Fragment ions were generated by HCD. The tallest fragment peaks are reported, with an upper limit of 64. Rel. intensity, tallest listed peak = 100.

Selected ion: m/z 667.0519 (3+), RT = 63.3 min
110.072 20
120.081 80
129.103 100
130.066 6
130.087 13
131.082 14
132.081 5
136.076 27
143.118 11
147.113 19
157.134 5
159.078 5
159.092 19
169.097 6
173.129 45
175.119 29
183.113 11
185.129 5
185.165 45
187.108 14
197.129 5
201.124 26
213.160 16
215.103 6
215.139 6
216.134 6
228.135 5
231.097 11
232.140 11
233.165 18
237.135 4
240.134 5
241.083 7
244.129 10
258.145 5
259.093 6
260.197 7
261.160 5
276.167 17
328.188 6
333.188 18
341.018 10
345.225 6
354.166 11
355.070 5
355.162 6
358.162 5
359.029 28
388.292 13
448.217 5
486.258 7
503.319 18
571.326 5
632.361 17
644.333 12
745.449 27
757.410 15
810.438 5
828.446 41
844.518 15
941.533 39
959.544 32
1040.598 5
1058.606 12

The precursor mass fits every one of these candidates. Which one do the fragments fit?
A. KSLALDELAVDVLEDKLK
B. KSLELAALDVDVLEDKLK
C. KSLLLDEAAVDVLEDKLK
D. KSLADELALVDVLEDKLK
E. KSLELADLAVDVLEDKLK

D fits best.

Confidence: confident, 99%
Peak assignments: 147.11 y1 | 260.20 y2 | 388.29 y3 | 503.32 y4 | 632.36 y5 | 745.45 y6 | 844.52 y7 | 959.54 y8 | 1058.61 y9 | 216.13 b2 | 258.15 b5 2+ | 757.41 b7 | 828.45 b8 | 941.53 b9 | 1040.60 b10 | 129.10 y1-H2O | 130.09 y1-NH3 | 810.44 b8-H2O | 328.19 internal LVD | 358.16 internal DEL | 486.26 internal LEDK